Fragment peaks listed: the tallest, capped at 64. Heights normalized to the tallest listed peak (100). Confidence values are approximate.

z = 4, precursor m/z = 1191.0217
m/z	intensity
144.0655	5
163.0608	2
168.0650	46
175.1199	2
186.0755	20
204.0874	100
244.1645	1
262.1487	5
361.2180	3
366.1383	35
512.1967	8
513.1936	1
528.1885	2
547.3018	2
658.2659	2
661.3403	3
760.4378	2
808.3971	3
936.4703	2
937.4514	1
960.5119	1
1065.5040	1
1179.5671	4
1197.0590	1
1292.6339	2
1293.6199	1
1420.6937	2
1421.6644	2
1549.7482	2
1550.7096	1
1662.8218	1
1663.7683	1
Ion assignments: no ion series assigned
Sequence: not identified

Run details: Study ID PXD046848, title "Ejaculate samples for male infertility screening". The sample derives from Homo sapiens. Sample conditions: material: seminal plasma; clinical group: healthy normozoospermic fertile. The digestion used trypsin. The instrument used was Q Exactive HF.